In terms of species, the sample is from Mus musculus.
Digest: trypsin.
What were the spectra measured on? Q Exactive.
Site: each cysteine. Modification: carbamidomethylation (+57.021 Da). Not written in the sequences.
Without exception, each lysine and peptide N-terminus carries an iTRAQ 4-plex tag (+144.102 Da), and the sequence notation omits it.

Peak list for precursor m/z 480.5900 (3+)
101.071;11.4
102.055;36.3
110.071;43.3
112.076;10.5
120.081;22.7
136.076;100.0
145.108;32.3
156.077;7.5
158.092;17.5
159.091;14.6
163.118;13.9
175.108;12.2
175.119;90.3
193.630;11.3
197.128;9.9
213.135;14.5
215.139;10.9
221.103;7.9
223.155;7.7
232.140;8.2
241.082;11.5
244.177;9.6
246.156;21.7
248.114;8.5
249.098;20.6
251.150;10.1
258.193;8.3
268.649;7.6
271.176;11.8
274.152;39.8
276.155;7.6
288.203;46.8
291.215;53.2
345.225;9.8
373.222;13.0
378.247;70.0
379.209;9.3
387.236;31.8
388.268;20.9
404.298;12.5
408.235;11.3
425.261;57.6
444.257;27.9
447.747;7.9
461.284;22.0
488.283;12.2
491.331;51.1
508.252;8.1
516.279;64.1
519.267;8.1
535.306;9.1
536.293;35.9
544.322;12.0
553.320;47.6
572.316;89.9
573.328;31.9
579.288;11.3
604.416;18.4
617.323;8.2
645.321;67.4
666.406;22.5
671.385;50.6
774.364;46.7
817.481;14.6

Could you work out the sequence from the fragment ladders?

At charge 3+, a precursor m/z of 480.5900 gives a neutral mass of 1438.748 Da.

We read the y series from the C-terminus, starting from water plus a proton (19.018):
y1 175.119: +156.101 = R
y2 288.203: +113.084 = L/I
y3 425.261: +137.058 = H
y4 553.320: +128.059 = Q
y5 666.406: +113.086 = L/I
Beyond the last y ion, up to the whole peptide (MH+): 773.35 = a stretch of undetermined residues

The b series is read from the N-terminus and starts from a proton (1.007):
b1 274.152: +273.145 = E with the terminal +144.10
b2 387.236: +113.084 = L/I
b3 516.279: +129.043 = E
b4 645.321: +129.042 = E
b5 774.364: +129.043 = E

matched_peptide = ELEEELQHLR; calculated_mass = 1438.754 Da. The mass differences alone cannot distinguish L from I.

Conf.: very high
Interpreted peaks: 175.12 y1, 645.32 b4, 516.28 b3, 425.26 y3, 553.32 y4, 288.20 y2, 774.36 b5, 110.07 imm(H), 274.15 b1, 102.06 imm(E), 536.29 y4-NH3, 145.11 intact tag, 387.24 b2, 666.41 y5, 246.16 a1, 158.09 y1-NH3, 213.14 y3++, 488.28 a3, 271.18 y2-NH3, 101.07 imm(Q), 408.24 y3-NH3, 251.15 internal HL, 379.21 internal LQH, 535.31 y4-H2O, 617.32 a4, 508.25 internal ELQH, 223.16 internal HL-CO, 268.65 y4-NH3++